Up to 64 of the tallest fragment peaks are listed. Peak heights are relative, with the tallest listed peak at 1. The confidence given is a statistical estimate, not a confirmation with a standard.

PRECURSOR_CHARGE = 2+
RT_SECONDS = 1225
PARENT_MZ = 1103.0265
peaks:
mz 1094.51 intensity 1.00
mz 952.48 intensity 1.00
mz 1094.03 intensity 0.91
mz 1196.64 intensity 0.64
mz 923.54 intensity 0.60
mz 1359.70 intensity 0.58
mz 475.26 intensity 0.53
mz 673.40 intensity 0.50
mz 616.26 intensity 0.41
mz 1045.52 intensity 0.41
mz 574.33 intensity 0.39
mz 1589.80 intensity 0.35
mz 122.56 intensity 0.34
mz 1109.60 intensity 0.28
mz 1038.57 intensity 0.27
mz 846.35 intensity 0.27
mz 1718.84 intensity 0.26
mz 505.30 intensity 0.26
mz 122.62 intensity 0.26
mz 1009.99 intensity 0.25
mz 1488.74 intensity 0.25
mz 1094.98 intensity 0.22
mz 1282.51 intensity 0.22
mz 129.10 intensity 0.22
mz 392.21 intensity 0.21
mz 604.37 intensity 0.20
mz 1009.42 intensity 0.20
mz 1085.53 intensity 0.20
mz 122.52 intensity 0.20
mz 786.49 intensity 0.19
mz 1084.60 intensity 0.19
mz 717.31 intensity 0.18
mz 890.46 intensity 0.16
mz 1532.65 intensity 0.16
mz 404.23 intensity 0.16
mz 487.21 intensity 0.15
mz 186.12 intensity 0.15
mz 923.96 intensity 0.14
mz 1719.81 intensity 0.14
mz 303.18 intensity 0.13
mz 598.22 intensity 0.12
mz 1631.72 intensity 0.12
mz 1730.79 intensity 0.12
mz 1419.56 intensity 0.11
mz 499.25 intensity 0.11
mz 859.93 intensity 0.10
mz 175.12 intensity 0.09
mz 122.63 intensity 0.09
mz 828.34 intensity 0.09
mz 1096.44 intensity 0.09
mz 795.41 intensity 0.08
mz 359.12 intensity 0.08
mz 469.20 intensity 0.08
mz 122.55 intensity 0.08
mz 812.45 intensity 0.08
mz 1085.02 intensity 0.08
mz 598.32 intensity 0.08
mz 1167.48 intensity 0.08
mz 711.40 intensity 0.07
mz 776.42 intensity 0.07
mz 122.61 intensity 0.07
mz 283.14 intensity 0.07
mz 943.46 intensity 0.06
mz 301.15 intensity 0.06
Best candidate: DADGKETEYSADHIVVATGAR
Reliability: confident
Precursor error: +1.8 ppm; Bond coverage: 19 of 20; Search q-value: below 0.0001; Order not fixed by the main ion series: G19-A20
Assigned peaks: 175.12 y1; 186.12 int(GK); 301.15 int(DGK); 303.18 y3; 359.12 b4; 404.23 y4; 469.20 b5-H2O; 475.26 y5; 487.21 b5; 574.33 y6; 616.26 b6; 673.40 y7; 717.31 b7; 786.49 y8; 795.41 y15^2+; 828.34 b8-H2O; 846.35 b8; 859.93 y16^2+; 923.54 y9; 943.46 y18-H2O^2+; 952.48 y18^2+; 1009.42 b9; 1009.99 y19^2+; 1038.57 y10; 1045.52 y20^2+; 1094.03 precursor-H2O^2+; 1094.51 precursor-NH3^2+; 1096.44 b10; 1109.60 y11; 1167.48 b11; 1196.64 y12; 1282.51 b12; 1359.70 y13; 1419.56 b13; 1488.74 y14; 1532.65 b14; 1589.80 y15; 1631.72 b15; 1718.84 y16; 1730.79 b16

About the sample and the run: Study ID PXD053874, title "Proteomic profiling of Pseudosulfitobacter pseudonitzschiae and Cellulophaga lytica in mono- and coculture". The study covers Cellulophaga lytica and Pseudosulfitobacter pseudonitzschiae. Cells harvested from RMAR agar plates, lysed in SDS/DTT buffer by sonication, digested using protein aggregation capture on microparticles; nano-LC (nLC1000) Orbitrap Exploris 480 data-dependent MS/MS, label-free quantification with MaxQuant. Protease: trypsin. The peptide ions were fragmented by HCD; the mass spectrometer was Orbitrap Exploris 480.